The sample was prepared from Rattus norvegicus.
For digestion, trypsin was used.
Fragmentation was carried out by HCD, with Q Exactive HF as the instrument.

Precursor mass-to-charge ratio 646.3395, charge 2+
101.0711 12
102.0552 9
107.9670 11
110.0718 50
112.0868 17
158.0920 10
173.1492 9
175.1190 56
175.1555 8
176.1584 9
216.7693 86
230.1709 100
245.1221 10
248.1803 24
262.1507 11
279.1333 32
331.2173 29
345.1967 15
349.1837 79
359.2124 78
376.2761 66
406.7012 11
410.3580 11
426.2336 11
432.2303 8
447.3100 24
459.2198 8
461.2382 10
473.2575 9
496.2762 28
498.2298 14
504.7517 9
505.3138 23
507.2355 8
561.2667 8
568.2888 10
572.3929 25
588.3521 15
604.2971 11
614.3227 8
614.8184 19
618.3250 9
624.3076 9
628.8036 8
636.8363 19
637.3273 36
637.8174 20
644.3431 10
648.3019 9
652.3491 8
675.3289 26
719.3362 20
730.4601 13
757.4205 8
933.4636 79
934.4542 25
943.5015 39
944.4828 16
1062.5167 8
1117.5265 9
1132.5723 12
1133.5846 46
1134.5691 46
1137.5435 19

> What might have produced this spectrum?
1. (tmt)-EPTSIADSSR (very strong)

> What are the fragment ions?
y1 +R: 175.1190
y2 +S: 262.1507
y3 +S: 349.1837
y9: 933.4636
b1 +(tmt)-E: 359.2124
b4 +PTS: 644.3431
b5 +I: 757.4205
b7 +AD: 943.5015
y1-NH3: 158.0920
y2-NH3: 245.1221
a1: 331.2173
p-H2O 2+: 637.3273
p-NH3 2+: 637.8174
imm E: 102.0552
imm R-NH3: 112.0868
intact tag: 230.1709

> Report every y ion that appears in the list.
y1, y2, y3 and y9.

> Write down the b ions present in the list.
b1, b4, b5 and b7.